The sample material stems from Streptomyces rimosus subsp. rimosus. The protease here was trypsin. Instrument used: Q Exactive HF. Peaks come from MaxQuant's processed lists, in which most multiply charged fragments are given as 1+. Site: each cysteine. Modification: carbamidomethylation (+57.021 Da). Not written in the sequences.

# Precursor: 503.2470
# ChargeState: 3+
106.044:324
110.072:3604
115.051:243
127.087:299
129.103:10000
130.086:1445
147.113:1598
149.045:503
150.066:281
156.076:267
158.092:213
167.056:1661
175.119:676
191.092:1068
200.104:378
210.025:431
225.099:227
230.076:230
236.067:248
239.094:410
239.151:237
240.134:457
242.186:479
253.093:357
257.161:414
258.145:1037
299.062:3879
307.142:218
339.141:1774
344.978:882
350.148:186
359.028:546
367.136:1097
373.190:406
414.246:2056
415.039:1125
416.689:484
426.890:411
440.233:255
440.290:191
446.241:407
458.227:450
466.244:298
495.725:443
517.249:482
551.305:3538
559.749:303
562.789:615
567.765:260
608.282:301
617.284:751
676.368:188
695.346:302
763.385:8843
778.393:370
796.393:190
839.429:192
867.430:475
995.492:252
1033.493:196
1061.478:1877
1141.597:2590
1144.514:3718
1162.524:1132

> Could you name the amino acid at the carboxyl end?
Residue: lysine (K).

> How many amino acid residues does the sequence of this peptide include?
15 residues.

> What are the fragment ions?
147.11	y1
676.37	y7
1141.60	y11
426.89	y12+++
115.05	b2
230.08	b3
367.14	b4
416.69	b8++
495.73	b10++
1061.48	b11
1162.52	b12
617.28	b13++
129.10	y1-H2O
130.09	y1-NH3
257.16	y2-H2O
258.15	y2-NH3
562.79	y11-NH3++
1144.51	b12-H2O
608.28	b13-H2O++
339.14	a4
350.15	internal-DHP
466.24	internal-PRPD
110.07	imm. H

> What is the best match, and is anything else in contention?
GGDHPRPDTGATAQK 99%